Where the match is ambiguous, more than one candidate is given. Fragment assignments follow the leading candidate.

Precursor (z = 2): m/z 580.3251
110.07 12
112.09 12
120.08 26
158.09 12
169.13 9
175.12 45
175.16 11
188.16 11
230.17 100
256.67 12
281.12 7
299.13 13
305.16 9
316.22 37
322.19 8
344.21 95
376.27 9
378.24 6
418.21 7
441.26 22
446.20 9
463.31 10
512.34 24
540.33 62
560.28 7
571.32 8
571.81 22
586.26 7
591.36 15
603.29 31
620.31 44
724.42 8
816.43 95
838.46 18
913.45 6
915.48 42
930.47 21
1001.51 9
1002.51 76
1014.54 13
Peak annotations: y1 +R at 175.12; y2 +F at 322.19; y5 +PSN at 620.31; y7 +PV at 816.43; b1 +[TMT6plex]-N at 344.21; b2 +P at 441.26; b3 +V at 540.33; b5 +PS at 724.42; b6 +N at 838.46; y1-NH3 at 158.09; y2-NH3 at 305.16; y5-NH3 at 603.29; a1 at 316.22; a3 at 512.34; prec-H2O²⁺ at 571.32; prec-NH3²⁺ at 571.81; internal-PSN-H2O at 281.12; internal-PSN at 299.13; internal-PSNF at 446.20; R-NH3 immonium at 112.09; F immonium at 120.08; tag ion at 230.17
Proposed sequence: [TMT6plex]-NPVPSNFR
Confidence: 99%
Modified residues: a TMT 6/10/11-plex tag on the N-terminus
Molecular formula: C49[13C]4H83N14[15N]O14
Mass error: +0.7 ppm
Cleavages seen: 6 of 7
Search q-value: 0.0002
Neutral mass: 1158.636 Da
Stretches of unproven order: P4-S5

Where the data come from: Sample source (organism): Nematostella vectensis. The sample: material: decellularized mesoglea (extracellular matrix). Digest: trypsin. MS instrument: Q Exactive.